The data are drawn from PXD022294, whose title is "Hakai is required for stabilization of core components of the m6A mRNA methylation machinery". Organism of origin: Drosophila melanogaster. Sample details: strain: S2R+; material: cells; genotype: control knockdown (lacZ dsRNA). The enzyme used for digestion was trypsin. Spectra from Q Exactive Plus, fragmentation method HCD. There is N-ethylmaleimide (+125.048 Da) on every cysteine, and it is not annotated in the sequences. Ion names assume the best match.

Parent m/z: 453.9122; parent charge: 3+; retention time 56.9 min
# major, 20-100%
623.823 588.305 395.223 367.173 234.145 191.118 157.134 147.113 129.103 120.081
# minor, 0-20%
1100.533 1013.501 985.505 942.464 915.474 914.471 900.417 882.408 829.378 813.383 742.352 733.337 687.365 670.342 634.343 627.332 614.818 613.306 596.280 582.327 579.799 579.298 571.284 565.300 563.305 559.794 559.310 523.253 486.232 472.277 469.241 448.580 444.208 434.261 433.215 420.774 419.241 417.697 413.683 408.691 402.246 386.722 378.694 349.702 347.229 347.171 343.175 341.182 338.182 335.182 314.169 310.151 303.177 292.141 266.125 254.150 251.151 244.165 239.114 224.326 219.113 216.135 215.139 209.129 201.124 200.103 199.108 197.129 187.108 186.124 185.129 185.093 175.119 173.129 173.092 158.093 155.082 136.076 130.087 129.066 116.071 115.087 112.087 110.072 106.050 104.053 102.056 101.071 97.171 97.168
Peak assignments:
147.11 y1+
234.15 y2+
347.23 y3+
434.26 y4+
563.31 y5+
634.34 y6+
559.79 y10++
588.31 y11++
623.82 y12++
185.13 b2+
1013.50 b10+
129.10 y1-H2O+
130.09 y1-NH3+
216.14 y2-H2O+
579.30 y11-H2O++
614.82 y12-H2O++
338.18 b4-H2O+
157.13 a2+
985.51 a10+
101.07 AG-CO internal
129.07 AG internal
173.13 SI-CO internal
201.12 SI internal
102.06 imm(E)
112.09 imm(R-NH3)
579.80 y11-H2O++ 13C
Interpretation: LAGNRDVAESISK, 99%
Formula: C56H98N18O21
Precursor mass error: -0.5 ppm
Matched intensity: 49%
Cleavages seen: 9 of 12
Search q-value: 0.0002
Taxon: Drosophila melanogaster
Order not fixed by the main ion series: N4-V7